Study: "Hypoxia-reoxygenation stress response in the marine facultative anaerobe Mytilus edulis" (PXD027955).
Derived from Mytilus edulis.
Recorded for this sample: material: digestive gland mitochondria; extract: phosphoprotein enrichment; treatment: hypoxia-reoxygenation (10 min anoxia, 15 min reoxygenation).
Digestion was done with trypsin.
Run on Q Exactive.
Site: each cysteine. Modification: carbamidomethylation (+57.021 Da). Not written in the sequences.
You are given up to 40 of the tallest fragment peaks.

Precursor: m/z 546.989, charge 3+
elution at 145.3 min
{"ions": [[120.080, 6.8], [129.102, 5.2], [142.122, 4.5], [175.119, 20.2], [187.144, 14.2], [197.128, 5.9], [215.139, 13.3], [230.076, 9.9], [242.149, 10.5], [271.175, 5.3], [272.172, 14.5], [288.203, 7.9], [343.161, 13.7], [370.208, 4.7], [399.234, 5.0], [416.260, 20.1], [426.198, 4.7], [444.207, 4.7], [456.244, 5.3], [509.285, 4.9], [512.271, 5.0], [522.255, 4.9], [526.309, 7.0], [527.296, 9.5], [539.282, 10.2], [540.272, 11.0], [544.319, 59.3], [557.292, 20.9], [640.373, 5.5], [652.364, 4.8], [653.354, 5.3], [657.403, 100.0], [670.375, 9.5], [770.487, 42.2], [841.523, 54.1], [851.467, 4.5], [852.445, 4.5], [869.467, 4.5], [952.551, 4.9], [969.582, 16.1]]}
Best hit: LTIDNLQAILQQIR - 0.99
Chemical formula: C72H127N21O22
Bonds covered: 10 of 13
From protein: Peroxisomal biogenesis factor 3 (MEDL_11337, A0A8S3QI41)
Residues: 203-216
Observed mass: 1637.945 Da
Peak identities: 175.119 -> y1, 187.144 -> a2, 197.128 -> b2-H2O, 215.139 -> b2, 230.076 -> internal-DN, 242.149 -> internal-LQ, 271.175 -> y2-NH3, 288.203 -> y2, 343.161 -> internal-IDN, 370.208 -> internal-LQQ, 399.234 -> y3-NH3, 416.260 -> y3, 444.207 -> internal-TIDN, 456.244 -> internal-IDNL, 526.309 -> y4-H2O, 527.296 -> y4-NH3, 539.282 -> b5-H2O, 544.319 -> y4, 557.292 -> b5, 640.373 -> y5-NH3, 652.364 -> b6-H2O, 653.354 -> b6-NH3, 657.403 -> y5, 670.375 -> b6, 770.487 -> y6, 841.523 -> y7, 851.467 -> b8-H2O, 852.445 -> b8-NH3, 869.467 -> b8, 952.551 -> y8-NH3, 969.582 -> y8